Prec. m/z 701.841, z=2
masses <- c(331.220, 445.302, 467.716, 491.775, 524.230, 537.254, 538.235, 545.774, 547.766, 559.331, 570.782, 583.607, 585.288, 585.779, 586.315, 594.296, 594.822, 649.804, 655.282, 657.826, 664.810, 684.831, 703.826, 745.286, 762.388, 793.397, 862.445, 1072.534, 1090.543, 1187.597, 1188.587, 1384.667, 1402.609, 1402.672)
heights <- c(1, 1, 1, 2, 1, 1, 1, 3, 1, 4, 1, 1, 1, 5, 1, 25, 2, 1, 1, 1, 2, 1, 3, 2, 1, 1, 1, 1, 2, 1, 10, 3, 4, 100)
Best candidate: SQPPMTSDDLRR
Reliability: strong, 90%
Modifications: none
Elemental formula: C56H95N19O21S
Theoretical neutral mass: 1401.6671 Da
Backbone bonds with an ion: 5 of 11
From protein: NYN domain protein (CCNA_01619, A0A0H3C8E5)
Protein positions: 146-157
Taxon: Caulobacter vibrioides
Assignments:
331.220 y2
559.331 y4
862.445 y7
1090.543 y9
545.774 y9^2+
1187.597 y10
594.296 y10^2+
1072.534 y9-18
537.254 y9-17^2+
585.288 y10-18^2+
585.779 y10-17^2+
524.230 b5-17

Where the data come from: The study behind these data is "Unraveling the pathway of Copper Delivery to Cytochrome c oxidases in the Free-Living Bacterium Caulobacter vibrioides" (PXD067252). The sample material stems from Caulobacter vibrioides NA1000. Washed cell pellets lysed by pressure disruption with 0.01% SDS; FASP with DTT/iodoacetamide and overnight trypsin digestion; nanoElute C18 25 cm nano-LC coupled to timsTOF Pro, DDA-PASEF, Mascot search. Sample conditions: strain: NA1000; material: whole cells. Digestion of the proteins employed trypsin. MS instrument: timsTOF Pro.